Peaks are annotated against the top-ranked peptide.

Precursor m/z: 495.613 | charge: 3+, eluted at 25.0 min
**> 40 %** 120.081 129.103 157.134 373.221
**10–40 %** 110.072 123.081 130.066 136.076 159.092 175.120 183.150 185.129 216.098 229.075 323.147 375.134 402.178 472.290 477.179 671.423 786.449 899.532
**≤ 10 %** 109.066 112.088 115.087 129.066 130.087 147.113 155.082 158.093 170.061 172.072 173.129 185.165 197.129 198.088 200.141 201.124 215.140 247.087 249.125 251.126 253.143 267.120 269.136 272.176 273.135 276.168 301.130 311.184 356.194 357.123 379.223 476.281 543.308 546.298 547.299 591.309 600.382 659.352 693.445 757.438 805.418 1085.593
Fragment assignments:
  175.120 y1 +R
  276.168 y2 +T
  373.221 y3 +P
  472.290 y4 +V
  600.382 y5 +K
  671.423 y6 +A
  786.449 y7 +D
  899.532 y8 +L
  543.308 y9(2+) +W
  185.129 b2 +AI
  158.093 y1-NH3
  356.194 y3-NH3
  157.134 a2
  197.129 internal-VP
  198.088 internal-TN-H2O
  200.141 internal-AK
  215.140 internal-IT
  216.098 internal-TN
  273.135 internal-NW-CO
  301.130 internal-NW
  402.178 internal-TNW
  112.088 immonium R-NH3
  159.092 immonium W
Sequence: AITNWLDAKVPTR (prob. 99%)
Formula: C67H109N19O19
Bond coverage: 10 of 12
From protein: Putative TonB-dependent receptor (NITMOv2_0554, A0A0K2G7T3)
Position in protein: 325-337
Protein's organism: Nitrospira moscoviensis
Neutral mass: 1483.817 Da
Order taken from the database: A1-I2, T3-N4

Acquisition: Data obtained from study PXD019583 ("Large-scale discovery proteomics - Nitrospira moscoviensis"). Organism: Nitrospira moscoviensis. Conditions of this sample: strain: M-1; genome: NZ_CP011801.1; material: cells; medium: NOB mineral salts medium with nitrite; setting: membrane bioreactor, steady state; extract: membrane protein fraction (DDM solubilised). Enzymatic digestion was performed using trypsin. Run on Q Exactive.